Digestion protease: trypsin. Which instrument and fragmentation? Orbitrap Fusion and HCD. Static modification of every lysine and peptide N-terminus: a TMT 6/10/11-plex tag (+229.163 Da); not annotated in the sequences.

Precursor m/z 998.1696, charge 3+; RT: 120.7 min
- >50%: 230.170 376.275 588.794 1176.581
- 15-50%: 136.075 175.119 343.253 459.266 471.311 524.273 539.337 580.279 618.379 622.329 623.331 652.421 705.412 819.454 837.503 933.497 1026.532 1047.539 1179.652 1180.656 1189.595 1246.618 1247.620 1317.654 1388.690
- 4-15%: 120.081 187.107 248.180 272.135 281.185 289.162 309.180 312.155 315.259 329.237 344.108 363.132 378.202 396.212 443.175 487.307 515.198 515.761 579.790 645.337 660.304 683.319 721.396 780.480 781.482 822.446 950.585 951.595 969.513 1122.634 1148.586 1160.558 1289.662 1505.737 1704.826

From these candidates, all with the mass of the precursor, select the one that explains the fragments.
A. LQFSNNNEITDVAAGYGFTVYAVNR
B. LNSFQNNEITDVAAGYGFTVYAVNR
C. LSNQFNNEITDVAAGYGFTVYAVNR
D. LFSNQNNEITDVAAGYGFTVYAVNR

Answer: A
The number of matched b and y ions is 22 for A, 19 for B, 19 for C and 19 for D.

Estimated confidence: firm, 99%
Matched peaks: F immonium at 120.081 | Y immonium at 136.075 | y1 at 175.119 | cleaved tag at 230.170 | y2-17 at 272.135 | y2 at 289.162 | a1 at 315.259 | b1 at 343.253 | y4 at 459.266 | b2 at 471.311 | b3 at 618.379 | y5 at 622.329 | b4 at 705.412 | y6 at 721.396 | b5 at 819.454 | y7 at 822.446 | b6 at 933.497 | y8 at 969.513 | y9 at 1026.532 | b7 at 1047.539 | a8 at 1148.586 | b8 at 1176.581 | y10 at 1189.595 | y11 at 1246.618 | y11 13C at 1247.620 | b9 at 1289.662 | y12 at 1317.654 | y13 at 1388.690 | b11 at 1505.737